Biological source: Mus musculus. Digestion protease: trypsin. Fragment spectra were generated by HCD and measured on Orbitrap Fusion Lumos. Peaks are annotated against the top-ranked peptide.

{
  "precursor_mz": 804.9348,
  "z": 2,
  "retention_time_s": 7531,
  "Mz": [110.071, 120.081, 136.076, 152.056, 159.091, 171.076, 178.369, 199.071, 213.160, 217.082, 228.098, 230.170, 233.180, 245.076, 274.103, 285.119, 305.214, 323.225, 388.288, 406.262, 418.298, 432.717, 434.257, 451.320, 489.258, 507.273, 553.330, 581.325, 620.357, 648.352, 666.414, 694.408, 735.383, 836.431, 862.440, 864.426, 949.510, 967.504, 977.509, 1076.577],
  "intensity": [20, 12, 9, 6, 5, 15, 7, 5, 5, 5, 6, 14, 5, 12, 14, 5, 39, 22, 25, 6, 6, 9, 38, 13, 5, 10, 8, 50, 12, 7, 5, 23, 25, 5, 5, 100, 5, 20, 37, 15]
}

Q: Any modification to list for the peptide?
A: Yes, it carries a TMTpro tag on the N-terminus.

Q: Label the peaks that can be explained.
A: b2 = 507.273, b3 = 620.357, b4 = 735.383, b5 = 864.426, b6 = 977.509, b7 = 1076.577, b2-H2O = 489.258, a5 = 836.431, a6 = 949.510, cleaved tag = 305.214

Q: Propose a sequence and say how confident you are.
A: (+304.21)-SDIDEIVLVGGST
Posterior probability: 99%